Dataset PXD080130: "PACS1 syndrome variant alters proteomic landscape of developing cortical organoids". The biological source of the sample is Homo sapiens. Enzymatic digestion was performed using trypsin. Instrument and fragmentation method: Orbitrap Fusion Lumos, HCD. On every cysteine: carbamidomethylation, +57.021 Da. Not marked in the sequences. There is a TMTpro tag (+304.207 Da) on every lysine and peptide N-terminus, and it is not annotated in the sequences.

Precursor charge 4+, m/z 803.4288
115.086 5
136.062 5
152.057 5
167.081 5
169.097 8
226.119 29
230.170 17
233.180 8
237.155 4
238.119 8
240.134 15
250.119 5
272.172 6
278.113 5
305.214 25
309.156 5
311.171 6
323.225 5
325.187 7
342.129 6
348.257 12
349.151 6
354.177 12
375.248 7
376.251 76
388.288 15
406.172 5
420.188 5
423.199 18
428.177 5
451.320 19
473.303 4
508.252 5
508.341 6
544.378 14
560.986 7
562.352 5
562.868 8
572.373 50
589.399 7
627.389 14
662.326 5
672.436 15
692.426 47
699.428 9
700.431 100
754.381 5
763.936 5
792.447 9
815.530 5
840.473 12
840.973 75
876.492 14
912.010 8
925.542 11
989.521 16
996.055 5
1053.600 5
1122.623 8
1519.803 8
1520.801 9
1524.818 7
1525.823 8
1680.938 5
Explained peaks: 451.320 y_1 | 508.341 y_2 | 692.426 y_4 | 562.868 y_5++ | 627.389 y_6++ | 763.936 y_9++ | 792.447 y_10++ | 1680.938 y_11 | 840.973 y_11++ | 560.986 y_11+++ | 876.492 y_12++ | 912.010 y_13++ | 996.055 y_15++ | 376.251 b_1 | 473.303 b_2 | 572.373 b_3 | 700.431 b_4 | 925.542 b_6 | 1053.600 b_7 | 1122.623 b_8-H3PO4 | 348.257 a_1 | 544.378 a_3 | 672.436 a_4 | 169.097 PA internal | 226.119 QP internal | 240.134 PAA internal | 311.171 PAAA internal | 325.187 PVQ internal | 354.177 QPQ internal | 428.177 PGGTD internal | 562.352 EK internal | 305.214 intact tag
First choice: APVQPQQS[Phospho]PAAAPGGTDEKPSGK
Probability: 99%
Alternative assignments: n/a
Theoretical neutral mass: 3209.6903 Da; Explained intensity: 72%; Bonds covered: 17 of 22; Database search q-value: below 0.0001; Organism: Homo sapiens